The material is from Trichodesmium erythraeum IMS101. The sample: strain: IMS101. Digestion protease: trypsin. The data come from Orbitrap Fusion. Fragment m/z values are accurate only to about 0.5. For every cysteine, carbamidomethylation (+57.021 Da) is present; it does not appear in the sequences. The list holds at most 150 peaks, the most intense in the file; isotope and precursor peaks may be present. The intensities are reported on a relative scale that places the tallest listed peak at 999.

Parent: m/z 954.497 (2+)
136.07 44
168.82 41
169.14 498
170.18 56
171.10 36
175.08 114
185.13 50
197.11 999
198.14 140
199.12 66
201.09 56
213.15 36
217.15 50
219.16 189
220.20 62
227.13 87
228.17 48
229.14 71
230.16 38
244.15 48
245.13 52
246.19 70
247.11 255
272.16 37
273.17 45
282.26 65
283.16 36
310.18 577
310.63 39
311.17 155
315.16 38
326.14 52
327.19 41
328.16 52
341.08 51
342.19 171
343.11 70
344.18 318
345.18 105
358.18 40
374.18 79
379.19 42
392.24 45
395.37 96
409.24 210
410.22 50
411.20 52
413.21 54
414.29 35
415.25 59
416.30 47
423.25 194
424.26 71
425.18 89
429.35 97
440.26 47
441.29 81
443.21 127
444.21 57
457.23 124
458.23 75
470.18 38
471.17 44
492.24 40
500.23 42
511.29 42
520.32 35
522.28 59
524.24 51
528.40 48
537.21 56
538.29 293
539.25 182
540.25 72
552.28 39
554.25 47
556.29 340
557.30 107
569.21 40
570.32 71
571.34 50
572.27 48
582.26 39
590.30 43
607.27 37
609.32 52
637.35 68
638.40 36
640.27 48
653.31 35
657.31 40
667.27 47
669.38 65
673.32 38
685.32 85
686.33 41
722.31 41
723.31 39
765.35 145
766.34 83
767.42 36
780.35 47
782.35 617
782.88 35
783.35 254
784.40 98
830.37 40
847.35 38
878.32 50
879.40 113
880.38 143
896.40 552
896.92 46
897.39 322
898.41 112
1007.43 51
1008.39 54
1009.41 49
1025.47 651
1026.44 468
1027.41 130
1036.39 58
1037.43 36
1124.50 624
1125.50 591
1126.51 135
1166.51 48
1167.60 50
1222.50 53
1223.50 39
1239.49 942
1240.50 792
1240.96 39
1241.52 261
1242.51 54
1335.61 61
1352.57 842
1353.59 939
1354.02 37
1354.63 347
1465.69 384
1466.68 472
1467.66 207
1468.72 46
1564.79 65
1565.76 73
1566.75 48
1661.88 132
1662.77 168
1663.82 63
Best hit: VFPVILDVENPEFYAR (very high)
Chemical formula: C91H134N20O25
Explained intensity: 45%
Bond coverage: 13 of 15
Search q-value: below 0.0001
Observed mass: 1906.979 Da
Marked peaks: 136.07 [immonium Y]; 175.08 [y1]; 219.16 [a2]; 246.19 [y2]; 247.11 [b2]; 326.14 [b3-18]; 344.18 [b3]; 392.24 [y3-17]; 409.24 [y3]; 410.22 [y3 M+1]; 415.25 [a4]; 425.18 [b4-18]; 443.21 [b4]; 528.40 [a5]; 538.29 [b5-18 or y4-18]; 556.29 [y4 or b5]; 667.27 [y5-18]; 669.38 [b6]; 685.32 [y5]; 686.33 [y5 M+1]; 765.35 [y6-17]; 782.35 [y6]; 782.88 [y13^2+]; 784.40 [b7]; 879.40 [y7-17]; 896.40 [y7]; 1007.43 [y8-18]; 1008.39 [y8-17]; 1025.47 [y8]; 1026.44 [y8 M+1]; 1124.50 [y9]; 1222.50 [y10-17]; 1239.49 [y10]; 1240.50 [y10 M+1]; 1352.57 [y11]; 1465.69 [y12]; 1564.79 [y13]; 1565.76 [y13 M+1]; 1661.88 [y14]; 1662.77 [b14]; 1663.82 [b14 M+1]